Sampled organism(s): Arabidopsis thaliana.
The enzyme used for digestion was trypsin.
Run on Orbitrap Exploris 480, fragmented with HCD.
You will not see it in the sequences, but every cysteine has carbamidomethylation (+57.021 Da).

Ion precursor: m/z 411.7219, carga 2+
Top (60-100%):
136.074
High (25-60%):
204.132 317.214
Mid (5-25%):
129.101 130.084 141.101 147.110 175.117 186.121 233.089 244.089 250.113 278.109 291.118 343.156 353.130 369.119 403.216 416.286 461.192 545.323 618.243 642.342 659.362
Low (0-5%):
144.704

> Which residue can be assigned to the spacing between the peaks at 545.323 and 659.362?
They sit 114.039 apart, and that matches asparagine (N) (residue mass 114.043).

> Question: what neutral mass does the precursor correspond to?
The value is 821.429 Da, the product of (m/z − 1.00728) and 2.

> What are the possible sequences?
YNEVLGK, 0.99

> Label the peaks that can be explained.
y1 (147.11), y2 (204.13), y3 (317.21), y4 (416.29), y5 (545.32), y6 (659.36), b2 (278.11), y1-H2O (129.10), y1-NH3 (130.08), y2-H2O (186.12), y6-NH3 (642.34), a2 (250.11), int. NE (244.09), int. NEV (343.16), Y immonium (136.07)